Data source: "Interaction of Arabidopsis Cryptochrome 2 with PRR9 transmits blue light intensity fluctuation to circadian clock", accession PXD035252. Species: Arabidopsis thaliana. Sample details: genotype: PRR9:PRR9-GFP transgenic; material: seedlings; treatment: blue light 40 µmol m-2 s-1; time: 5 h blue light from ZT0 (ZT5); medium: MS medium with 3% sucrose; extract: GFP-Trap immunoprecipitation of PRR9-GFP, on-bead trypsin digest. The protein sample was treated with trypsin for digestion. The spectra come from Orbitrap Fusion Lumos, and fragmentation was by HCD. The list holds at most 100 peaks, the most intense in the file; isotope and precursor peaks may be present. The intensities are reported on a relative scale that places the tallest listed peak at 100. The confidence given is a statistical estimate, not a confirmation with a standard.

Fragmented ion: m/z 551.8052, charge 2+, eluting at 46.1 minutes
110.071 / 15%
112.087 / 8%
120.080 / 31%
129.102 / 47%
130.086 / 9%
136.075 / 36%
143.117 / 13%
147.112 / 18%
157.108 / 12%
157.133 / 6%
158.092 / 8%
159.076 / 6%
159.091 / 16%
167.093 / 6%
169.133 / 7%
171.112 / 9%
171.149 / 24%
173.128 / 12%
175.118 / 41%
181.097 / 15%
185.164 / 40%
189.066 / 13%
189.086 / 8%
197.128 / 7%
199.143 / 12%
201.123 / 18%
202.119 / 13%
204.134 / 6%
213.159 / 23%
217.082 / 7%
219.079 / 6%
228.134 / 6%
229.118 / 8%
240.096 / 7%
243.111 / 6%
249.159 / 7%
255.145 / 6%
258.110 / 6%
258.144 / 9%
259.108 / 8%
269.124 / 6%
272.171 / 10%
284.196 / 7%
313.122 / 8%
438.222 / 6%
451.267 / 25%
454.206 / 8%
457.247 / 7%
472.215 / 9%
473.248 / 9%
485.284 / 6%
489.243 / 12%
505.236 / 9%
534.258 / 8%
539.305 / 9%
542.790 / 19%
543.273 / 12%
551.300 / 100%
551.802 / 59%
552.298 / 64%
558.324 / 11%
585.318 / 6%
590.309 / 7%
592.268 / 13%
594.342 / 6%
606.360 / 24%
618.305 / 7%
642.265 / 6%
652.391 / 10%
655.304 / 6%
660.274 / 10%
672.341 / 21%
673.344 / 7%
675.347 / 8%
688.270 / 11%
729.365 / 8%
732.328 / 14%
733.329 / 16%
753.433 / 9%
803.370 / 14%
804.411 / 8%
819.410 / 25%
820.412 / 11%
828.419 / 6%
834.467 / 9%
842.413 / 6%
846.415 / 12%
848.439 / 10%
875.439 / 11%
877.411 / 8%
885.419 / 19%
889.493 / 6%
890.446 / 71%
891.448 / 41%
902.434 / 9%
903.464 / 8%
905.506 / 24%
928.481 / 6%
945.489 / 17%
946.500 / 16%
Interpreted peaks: y1 = 175.118, y2 = 272.171, y4 = 457.247, y6 = 672.341, y7 = 819.410, y8 = 890.446, b2 = 213.159, b3 = 284.196, b9 = 928.481, y1-H2O = 157.108, y1-NH3 = 158.092, y2-NH3 = 255.145, a2 = 185.164, precursor++ = 551.802, immonium R-NH3 = 112.087, immonium F = 120.080, y6 13C = 673.344, y7 13C = 820.412, y8 13C = 891.448
Best match: VIAFSQQGPR (99%)
Modifications: none
Monoisotopic mass: 1101.5931 Da
Precursor error: +2.5 ppm
Measured neutral mass: 1101.596 Da